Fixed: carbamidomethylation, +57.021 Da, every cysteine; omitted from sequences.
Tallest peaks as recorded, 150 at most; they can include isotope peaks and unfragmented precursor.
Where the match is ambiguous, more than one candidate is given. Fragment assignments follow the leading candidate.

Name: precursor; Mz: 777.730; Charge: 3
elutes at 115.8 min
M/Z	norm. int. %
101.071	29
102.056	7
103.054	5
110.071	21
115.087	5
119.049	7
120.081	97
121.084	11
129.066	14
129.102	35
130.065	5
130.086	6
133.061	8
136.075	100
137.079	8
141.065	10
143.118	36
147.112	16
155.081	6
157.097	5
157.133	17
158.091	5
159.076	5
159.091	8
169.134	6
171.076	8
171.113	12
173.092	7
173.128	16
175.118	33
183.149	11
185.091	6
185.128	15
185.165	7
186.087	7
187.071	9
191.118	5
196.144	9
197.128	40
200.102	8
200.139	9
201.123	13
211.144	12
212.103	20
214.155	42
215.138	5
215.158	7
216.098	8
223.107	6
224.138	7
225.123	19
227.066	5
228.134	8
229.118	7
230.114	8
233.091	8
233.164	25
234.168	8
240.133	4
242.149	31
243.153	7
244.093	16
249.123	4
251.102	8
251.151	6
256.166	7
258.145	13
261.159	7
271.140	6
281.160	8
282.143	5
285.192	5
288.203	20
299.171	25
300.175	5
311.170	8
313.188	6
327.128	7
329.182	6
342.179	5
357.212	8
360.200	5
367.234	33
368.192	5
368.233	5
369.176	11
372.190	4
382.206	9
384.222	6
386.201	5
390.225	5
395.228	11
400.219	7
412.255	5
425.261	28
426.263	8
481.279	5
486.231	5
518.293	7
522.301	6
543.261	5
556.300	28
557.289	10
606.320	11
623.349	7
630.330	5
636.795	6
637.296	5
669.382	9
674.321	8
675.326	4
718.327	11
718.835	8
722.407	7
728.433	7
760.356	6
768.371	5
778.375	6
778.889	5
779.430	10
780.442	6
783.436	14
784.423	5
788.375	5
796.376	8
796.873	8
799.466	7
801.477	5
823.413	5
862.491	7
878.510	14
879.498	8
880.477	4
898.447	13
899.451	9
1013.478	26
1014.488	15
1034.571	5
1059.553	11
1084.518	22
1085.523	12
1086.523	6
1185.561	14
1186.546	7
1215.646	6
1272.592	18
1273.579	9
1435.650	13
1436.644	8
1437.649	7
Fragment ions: 175.118: y1 | 288.203: y2 | 425.261: y3 | 556.300: y4 | 669.382: y5 | 783.436: y6 | 898.447: y7 | 1013.478: y8 | 1084.518: y9 | 1185.561: y10 | 1272.592: y11 | 636.795: y11(2+) | 1435.650: y12 | 718.327: y12(2+) | 796.376: y14(2+) | 242.149: b2 | 299.171: b3 | 412.255: b4 | 158.091: y1-17 | 224.138: b2-18 | 225.123: b2-17 | 281.160: b3-18 | 282.143: b3-17 | 395.228: b4-17 | 522.301: b5-18 | 623.349: b6-18 | 722.407: b7-18 | 779.430: b8-18 | 878.510: b9-18 | 879.498: b9-17 | 101.071: a1 | 214.155: a2 | 129.102: int. VG-28 | 143.118: int. LG-28 | 155.081: int. TA-18 | 157.097: int. VG | 159.076: int. AD-28 | 171.113: int. LG | 173.092: int. TA | 173.128: int. TV-28 | 187.071: int. AD | 200.139: int. NL-28 | 201.123: int. TV | 212.103: int. QT-18 | 223.107: int. YS-28 | 228.134: int. NL | 230.114: int. QT | 233.091: int. YS-18 | 240.133: int. TVG-18 | 251.102: int. YS | 251.151: int. HL | 256.166: int. VGV | 258.145: int. TVG | 311.170: int. QTV-18 | 329.182: int. QTV | 357.212: int. TVGV | 386.201: int. QTVG | 400.219: int. GIQT | 110.071: imm(H) | 136.075: imm(Y) | 137.079: imm(Y) 13C | 215.158: a2 13C | 243.153: b2 13C | 300.175: b3 13C | 426.263: y3 13C | 637.296: y11(2+) 13C | 718.835: y12(2+) 13C | 796.873: y14(2+) 13C | 899.451: y7 13C | 1014.488: y8 13C | 1085.523: y9 13C | 1086.523: y9 13C2 | 1436.644: y12 13C | 1437.649: y12 13C2
Putative peptide: QLGIQTVGVYSTADDNLMHLR (prob. 99%)
PTMs: none | Molecular formula: C100H163N29O33S | Cleavages seen: 16 of 20 | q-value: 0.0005 | Neutral mass: 2330.168 Da

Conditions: The proteins underwent trypsin digestion. Instrument: Q Exactive; fragmentation: HCD.